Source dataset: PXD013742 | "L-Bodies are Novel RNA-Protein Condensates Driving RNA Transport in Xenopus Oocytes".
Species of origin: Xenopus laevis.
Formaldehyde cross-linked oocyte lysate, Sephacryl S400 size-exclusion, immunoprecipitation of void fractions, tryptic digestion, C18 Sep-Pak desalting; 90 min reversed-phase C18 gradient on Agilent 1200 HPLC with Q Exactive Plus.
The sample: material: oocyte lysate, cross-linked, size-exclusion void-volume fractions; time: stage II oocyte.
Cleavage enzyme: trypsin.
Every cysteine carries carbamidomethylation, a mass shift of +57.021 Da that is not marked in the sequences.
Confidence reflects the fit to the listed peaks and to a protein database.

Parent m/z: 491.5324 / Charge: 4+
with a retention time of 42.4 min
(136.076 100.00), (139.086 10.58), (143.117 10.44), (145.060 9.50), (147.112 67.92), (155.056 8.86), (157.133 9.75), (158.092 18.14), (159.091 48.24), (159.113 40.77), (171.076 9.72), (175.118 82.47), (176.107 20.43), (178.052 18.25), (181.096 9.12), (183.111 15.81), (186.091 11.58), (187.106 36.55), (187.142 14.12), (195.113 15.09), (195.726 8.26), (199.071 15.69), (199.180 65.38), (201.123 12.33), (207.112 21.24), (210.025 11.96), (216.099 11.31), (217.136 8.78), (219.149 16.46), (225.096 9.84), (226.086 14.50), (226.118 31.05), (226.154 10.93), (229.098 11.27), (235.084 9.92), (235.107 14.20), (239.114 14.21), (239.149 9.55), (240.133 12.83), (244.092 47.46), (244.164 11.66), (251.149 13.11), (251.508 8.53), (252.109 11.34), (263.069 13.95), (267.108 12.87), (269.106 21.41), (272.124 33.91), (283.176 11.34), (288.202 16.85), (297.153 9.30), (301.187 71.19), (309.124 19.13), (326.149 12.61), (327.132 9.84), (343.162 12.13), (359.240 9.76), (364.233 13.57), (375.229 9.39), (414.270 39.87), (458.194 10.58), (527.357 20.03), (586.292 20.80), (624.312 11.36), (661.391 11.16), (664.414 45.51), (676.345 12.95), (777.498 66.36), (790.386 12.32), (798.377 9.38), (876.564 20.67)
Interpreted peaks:
301.187: y3
147.112: y1
777.498: y7
199.180: a2
664.414: y6
414.270: y4
876.564: y8
527.357: y5
364.233: internal-LHL
343.162: internal-NEV
244.164: y2
283.176: y3-H2O
226.154: b4-H2O 2+
What it could be:
1) IIKNEVDM(ox)QVLHLLGPK (very strong)
Calculated mass: 1962.0972 Da; Mass error: +1.7 ppm; Share of listed intensity explained: 30%; Cleavages seen: 8 of 16; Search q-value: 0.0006; Neutral mass: 1962.100 Da; Order taken from the database: I1-Q9